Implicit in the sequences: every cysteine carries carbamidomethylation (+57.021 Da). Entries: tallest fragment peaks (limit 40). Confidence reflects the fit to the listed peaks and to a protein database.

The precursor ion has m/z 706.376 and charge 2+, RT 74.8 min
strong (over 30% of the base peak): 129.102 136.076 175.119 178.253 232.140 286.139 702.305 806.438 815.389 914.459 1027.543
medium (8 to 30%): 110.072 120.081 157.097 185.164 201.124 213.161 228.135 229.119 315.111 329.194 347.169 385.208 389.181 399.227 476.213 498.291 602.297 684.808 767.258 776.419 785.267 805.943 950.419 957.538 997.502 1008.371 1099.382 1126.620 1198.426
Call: GVEVLVLPEEDGR
Chance of being right: 0.99
Elemental formula: C61H102N16O22 | Monoisotopic mass: 1410.7355 Da | Explained intensity: 60% | Bond coverage: 10 of 12 | Protein's organism: Moorella thermoacetica | Observed mass: 1410.737 Da | Residues the ladder does not order: G1-V2, P8-E9
Peak labels: 129.102 (a2), 157.097 (b2), 175.119 (y1), 185.164 (int(VL-CO)), 201.124 (int(VE-CO)), 213.161 (int(VL)), 229.119 (int(VE)), 232.140 (y2), 286.139 (b3), 347.169 (y3), 385.208 (b4), 476.213 (y4), 498.291 (b5), 702.305 (y6), 815.389 (y7), 914.459 (y8), 1027.543 (y9), 1126.620 (y10)

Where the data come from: The sample originates from Moorella thermoacetica ATCC 39073. Enzyme: trypsin. Instrument used: Orbitrap Fusion Lumos. Fragmentation used: HCD.